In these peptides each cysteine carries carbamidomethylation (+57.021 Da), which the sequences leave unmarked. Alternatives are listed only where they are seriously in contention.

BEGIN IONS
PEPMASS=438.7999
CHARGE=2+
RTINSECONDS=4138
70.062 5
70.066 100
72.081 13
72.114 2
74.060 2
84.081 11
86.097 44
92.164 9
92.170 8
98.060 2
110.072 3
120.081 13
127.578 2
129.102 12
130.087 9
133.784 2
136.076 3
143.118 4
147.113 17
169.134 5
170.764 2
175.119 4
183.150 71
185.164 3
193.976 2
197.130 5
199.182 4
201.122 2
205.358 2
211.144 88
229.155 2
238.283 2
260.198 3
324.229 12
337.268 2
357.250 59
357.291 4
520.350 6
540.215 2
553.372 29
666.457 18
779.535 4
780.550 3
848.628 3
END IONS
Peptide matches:
1) PIIPVPLK - firm, 99%
Modified residues: none; Calculated mass: 875.5844 Da; Intensity explained: 85%; Backbone bonds with an ion: 6 of 7; Protein match: Microtubule-associated protein 6 (Map6, Q7TSJ2); Location: 844-851; Organism: Mus musculus; Cleavage: one end was not made by the enzyme
Ions assigned:
| m/z | ion |
|---|---|
| 147.113 | y1 |
| 260.198 | y2 |
| 357.250 | y3 |
| 553.372 | y5 |
| 666.457 | y6 |
| 779.535 | y7 |
| 211.144 | b2 |
| 324.229 | b3 |
| 520.350 | b5 |
| 129.102 | y1-H2O |
| 130.087 | y1-NH3 |
| 183.150 | a2 |
| 169.134 | int(PV-CO) |
| 197.130 | int(PV) |
| 70.066 | immonium P |
| 72.081 | immonium V |
| 84.081 | immonium K-NH3 |
| 86.097 | immonium L/I |

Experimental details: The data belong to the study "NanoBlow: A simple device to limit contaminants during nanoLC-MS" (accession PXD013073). Sampled organism(s): Mus musculus. Sample details: material: brain tryptic digest; dose: 100 ng peptide injected. Enzyme used for proteolysis: trypsin. Setup: Q Exactive, HCD.